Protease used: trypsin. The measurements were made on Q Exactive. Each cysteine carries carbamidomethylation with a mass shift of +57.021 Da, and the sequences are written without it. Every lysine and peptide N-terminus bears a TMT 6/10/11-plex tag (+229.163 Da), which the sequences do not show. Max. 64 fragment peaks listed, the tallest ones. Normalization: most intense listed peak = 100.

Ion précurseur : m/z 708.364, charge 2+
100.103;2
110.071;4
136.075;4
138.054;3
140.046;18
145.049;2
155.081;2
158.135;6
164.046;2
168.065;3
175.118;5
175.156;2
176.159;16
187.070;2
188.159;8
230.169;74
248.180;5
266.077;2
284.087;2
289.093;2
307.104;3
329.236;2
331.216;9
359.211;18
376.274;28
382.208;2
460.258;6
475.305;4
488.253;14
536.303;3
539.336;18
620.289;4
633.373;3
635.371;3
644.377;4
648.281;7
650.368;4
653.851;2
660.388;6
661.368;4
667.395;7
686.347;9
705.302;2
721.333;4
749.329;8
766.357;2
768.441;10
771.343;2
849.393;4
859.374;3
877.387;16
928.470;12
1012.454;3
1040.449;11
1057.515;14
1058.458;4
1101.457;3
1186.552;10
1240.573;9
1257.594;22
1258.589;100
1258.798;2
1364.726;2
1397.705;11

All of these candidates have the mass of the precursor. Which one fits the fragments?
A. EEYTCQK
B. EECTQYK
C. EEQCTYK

B; EECTQYK.

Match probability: 99%
Identified fragments: 136.075 (Imm-Y) | 230.169 (tag ion) | 331.216 (a1) | 359.211 (b1) | 376.274 (y1) | 460.258 (a2) | 488.253 (b2) | 539.336 (y2) | 620.289 (a3) | 648.281 (b3) | 650.368 (y3-NH3) | 667.395 (y3) | 721.333 (a4) | 749.329 (b4) | 768.441 (y4) | 849.393 (a5) | 859.374 (b5-H2O) | 877.387 (b5) | 928.470 (y5) | 1012.454 (a6) | 1040.449 (b6) | 1057.515 (y6)